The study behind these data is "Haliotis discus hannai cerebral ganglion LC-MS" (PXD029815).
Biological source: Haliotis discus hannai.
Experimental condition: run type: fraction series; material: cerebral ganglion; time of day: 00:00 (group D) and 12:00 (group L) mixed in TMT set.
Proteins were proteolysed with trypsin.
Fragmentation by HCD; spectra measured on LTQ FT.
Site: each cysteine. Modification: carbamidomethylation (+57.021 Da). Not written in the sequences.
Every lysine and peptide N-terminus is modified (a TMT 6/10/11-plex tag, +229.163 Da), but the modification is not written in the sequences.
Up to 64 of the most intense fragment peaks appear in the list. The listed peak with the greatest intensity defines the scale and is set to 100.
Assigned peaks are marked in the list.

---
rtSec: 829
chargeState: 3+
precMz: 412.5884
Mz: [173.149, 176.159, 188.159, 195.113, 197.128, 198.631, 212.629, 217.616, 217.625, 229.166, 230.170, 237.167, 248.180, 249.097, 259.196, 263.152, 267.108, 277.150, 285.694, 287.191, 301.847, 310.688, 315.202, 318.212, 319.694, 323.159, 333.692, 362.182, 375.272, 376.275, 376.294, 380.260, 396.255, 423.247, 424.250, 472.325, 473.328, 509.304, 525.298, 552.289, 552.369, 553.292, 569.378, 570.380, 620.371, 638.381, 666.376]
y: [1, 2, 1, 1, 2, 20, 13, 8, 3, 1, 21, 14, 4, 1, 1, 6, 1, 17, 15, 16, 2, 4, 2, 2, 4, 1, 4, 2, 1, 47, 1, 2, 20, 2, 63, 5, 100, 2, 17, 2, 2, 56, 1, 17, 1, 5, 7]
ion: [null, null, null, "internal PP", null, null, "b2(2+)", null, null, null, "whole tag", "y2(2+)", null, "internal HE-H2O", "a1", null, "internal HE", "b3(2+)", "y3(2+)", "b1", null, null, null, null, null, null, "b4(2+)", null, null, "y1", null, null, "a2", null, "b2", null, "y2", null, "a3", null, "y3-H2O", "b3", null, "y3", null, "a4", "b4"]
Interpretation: GHELPPK, probable
Modified residues: only the fixed ones | Chemical formula: C51[13C]8H96N12[15N]2O14 | Precursor error: -0.5 ppm | Share of listed intensity explained: 84% | Backbone bonds with an ion: 6 of 6 | Protein match: Hemocyanin type 1 (A0A7R6RYX0) | Observed mass: 1234.743 Da